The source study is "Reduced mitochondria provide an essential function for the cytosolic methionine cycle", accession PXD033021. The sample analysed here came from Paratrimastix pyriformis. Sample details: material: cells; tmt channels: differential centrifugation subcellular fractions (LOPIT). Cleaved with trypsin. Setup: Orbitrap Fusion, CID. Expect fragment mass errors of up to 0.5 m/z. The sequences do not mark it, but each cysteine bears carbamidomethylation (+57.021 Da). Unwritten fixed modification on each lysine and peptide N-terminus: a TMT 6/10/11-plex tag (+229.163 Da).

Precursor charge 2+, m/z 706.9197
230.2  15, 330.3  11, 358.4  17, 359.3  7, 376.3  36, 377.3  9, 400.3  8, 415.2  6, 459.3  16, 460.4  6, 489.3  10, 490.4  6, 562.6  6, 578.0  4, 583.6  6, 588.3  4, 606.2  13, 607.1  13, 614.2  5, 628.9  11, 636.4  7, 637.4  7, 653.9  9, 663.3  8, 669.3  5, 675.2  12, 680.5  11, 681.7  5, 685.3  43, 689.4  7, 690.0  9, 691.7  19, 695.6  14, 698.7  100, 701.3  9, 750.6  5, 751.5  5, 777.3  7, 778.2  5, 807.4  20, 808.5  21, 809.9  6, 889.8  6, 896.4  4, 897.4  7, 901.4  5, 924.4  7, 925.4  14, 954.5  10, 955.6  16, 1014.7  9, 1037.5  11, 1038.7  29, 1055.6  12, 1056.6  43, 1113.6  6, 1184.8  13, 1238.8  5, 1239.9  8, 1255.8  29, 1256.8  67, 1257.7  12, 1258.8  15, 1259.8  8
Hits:
1. QTFGNFIK	99%
Modified residues: only the fixed ones
Formula: C61[13C]8H107N13[15N]2O16
Calculated mass: 1411.8229 Da
Mass error: +1.4 ppm
Explained intensity: 22%
Observed mass: 1411.825 Da
Order not shown by the fragments: none
Labelled peaks:
376.3: y1+ +K
489.3: y2+ +I
636.4: y3+ +F
750.6: y4+ +N
807.4: y5+ +G
954.5: y6+ +F
1055.6: y7+ +T
358.4: b1+ +Q
459.3: b2+ +T
663.3: b4+ +FG
777.3: b5+ +N
924.4: b6+ +F
1037.5: b7+ +I
588.3: b3-H2O+
330.3: a1+
377.3: y1+ isotope
460.4: b2+ isotope